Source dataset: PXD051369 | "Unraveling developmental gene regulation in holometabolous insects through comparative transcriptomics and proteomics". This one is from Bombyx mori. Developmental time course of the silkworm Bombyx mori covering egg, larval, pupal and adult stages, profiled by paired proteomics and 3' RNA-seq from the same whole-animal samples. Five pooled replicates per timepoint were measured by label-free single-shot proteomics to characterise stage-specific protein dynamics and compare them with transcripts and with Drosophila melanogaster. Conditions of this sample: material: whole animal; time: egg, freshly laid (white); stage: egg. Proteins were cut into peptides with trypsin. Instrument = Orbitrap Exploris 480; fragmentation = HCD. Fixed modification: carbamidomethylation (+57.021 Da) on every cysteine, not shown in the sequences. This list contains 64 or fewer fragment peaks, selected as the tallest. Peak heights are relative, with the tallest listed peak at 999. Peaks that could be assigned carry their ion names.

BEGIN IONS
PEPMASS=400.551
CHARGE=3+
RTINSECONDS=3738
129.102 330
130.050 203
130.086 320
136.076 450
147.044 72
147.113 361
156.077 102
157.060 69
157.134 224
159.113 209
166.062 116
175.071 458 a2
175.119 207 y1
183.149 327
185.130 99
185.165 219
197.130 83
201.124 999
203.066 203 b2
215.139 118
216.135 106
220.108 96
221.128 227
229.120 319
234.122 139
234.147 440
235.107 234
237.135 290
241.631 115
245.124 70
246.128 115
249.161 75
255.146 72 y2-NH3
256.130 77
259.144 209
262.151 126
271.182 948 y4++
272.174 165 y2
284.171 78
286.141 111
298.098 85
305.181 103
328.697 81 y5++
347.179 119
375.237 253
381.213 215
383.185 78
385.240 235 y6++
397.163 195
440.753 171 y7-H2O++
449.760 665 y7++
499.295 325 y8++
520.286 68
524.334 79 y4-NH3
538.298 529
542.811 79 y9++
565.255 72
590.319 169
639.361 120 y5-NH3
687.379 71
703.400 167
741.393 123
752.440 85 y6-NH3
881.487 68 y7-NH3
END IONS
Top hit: DSVELDLRPR
Probability correct: 99%
Mods: none
Chemical formula: C50H86N16O18
Monoisotopic mass: 1198.6306 Da
Cleavages seen: 8 of 9
Protein's organism: Bombyx mori
Order not fixed by the main ion series: L7-R8